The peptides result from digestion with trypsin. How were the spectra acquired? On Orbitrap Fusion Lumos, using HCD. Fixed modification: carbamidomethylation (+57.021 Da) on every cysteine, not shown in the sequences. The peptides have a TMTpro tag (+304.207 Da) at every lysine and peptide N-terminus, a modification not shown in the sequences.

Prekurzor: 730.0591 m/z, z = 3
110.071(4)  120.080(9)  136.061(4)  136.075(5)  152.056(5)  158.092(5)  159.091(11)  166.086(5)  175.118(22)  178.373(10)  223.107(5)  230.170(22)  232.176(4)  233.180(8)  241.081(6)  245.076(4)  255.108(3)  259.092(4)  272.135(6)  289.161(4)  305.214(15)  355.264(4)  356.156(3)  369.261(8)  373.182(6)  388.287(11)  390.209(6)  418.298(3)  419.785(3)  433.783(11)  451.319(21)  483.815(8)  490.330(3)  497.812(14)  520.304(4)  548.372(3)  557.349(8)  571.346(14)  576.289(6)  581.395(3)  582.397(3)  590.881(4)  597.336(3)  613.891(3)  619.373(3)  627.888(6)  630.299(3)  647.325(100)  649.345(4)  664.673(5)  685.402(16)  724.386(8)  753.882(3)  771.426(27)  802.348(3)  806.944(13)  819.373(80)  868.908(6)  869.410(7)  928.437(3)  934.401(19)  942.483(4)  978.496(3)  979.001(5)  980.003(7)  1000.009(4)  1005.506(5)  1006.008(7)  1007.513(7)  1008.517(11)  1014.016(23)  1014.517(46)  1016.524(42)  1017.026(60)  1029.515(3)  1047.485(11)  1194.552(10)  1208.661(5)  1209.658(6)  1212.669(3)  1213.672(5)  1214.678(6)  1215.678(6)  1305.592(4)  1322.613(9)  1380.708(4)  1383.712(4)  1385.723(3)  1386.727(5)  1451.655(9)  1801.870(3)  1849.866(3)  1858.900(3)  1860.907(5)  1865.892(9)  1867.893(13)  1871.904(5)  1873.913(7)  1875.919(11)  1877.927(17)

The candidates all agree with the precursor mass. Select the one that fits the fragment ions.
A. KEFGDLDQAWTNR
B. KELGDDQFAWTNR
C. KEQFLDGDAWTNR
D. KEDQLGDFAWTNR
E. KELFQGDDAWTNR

The answer is C.

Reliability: 99%
Labelled peaks:
175.118 → y1
289.161 → y2
390.209 → y3
576.289 → y4
647.325 → y5
819.373 → y7
934.401 → y8
1047.485 → y9
1194.552 → y10
1322.613 → y11
1451.655 → y12
369.261 → b1²⁺
433.783 → b2²⁺
497.812 → b3²⁺
571.346 → b4²⁺
627.888 → b5²⁺
685.402 → b6²⁺
771.426 → b8²⁺
806.944 → b9²⁺
158.092 → y1-NH3
272.135 → y2-NH3
373.182 → y3-NH3
630.299 → y5-NH3
802.348 → y7-NH3
1305.592 → y11-NH3
619.373 → b5-NH3²⁺
724.386 → prec-NH3³⁺
120.080 → Imm-F
159.091 → Imm-W
305.214 → tag ion